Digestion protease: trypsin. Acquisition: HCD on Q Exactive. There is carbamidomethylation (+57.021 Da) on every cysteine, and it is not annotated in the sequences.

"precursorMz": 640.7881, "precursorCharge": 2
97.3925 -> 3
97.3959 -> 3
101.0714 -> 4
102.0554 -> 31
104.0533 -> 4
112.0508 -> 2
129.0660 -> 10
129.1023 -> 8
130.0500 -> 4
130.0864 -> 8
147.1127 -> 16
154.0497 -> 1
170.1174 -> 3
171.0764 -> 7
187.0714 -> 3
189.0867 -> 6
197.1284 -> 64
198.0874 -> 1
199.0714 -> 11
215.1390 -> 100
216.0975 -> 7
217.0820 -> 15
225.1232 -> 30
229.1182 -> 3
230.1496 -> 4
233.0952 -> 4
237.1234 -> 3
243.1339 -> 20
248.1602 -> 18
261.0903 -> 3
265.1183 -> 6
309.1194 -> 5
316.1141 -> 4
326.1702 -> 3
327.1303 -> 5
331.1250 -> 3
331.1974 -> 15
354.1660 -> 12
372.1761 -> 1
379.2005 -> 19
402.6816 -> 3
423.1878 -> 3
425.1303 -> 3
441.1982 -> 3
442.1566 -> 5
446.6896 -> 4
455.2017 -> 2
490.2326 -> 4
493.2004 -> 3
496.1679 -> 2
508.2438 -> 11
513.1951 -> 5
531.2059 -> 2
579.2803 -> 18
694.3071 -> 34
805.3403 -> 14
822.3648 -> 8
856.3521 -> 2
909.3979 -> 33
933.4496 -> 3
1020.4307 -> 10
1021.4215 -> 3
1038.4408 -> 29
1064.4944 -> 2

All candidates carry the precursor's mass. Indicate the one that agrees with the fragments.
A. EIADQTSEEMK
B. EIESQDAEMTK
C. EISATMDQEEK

It's B: EIESQDAEMTK.

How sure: 99%
Peak identities: y_1 +K = 147.1127; y_2 +T = 248.1602; y_3 +M = 379.2005; y_4 +E = 508.2438; y_5 +A = 579.2803; y_6 +D = 694.3071; y_7 +Q = 822.3648; y_8 +S = 909.3979; y_8++ = 455.2017; y_9 +E = 1038.4408; b_2 +EI = 243.1339; b_3 +E = 372.1761; y_1-H2O = 129.1023; y_1-NH3 = 130.0864; y_2-H2O = 230.1496; y_4-H2O = 490.2326; y_7-NH3 = 805.3403; y_7-H2O++ = 402.6816; y_8-NH3++ = 446.6896; y_9-H2O = 1020.4307; y_9-NH3 = 1021.4215; b_2-H2O = 225.1232; b_3-H2O = 354.1660; b_4-H2O = 441.1982; a_1 = 102.0554; a_2 = 215.1390; DA internal = 187.0714; ES-CO internal = 189.0867; SQ-H2O internal = 198.0874; ES-H2O internal = 199.0714; SQ internal = 216.0975; ES internal = 217.0820; MT internal = 233.0952; EM internal = 261.0903; DAE internal = 316.1141; SQD internal = 331.1250; immonium Q = 101.0714; immonium M = 104.0533